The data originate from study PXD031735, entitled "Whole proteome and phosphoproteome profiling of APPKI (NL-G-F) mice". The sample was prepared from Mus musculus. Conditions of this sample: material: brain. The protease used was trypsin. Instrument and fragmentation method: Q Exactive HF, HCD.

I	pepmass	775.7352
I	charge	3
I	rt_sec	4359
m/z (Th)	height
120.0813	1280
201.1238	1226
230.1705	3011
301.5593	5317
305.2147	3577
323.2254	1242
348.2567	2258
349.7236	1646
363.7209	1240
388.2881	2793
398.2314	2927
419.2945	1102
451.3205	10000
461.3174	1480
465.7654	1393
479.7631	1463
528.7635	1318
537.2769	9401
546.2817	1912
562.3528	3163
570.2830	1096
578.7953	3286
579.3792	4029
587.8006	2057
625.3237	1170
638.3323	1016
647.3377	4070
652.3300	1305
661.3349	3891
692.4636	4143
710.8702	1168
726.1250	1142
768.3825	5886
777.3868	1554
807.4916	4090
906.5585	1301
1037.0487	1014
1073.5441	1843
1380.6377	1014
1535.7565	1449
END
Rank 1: [TMTpro]-RQHS[Phospho]YDTFVDLQK[TMTpro] [very strong]
Molecular formula: C88[13C]14H160N23[15N]4O32P
Calculated monoisotopic mass: 2324.1811 Da
Precursor mass error: +1.1 ppm
Explained intensity: 62%
Backbone bonds with an ion: 7 of 12
Protein match: Glutamate receptor ionotropic, NMDA 2B (Grin2b, Q01097)
Protein positions: 1300-1312
Order not fixed by the main ion series: Q2-H3, S4-F8
Annotated peaks: imm F at 120.0813; whole tag at 305.2147; b3 2+ at 363.7209; b4-H3PO4 2+ at 398.2314; y1 at 451.3205; b1 at 461.3174; b5-H3PO4 2+ at 479.7631; b6-H3PO4 2+ at 537.2769; y2-NH3 at 562.3528; y2 at 579.3792; b7-H3PO4 2+ at 587.8006; b8-H3PO4 2+ at 661.3349; y3 at 692.4636; b9-H3PO4 2+ at 710.8702; b10-H3PO4 2+ at 768.3825; y4 at 807.4916; y5 at 906.5585; b6-H3PO4 at 1073.5441; b10-H3PO4 at 1535.7565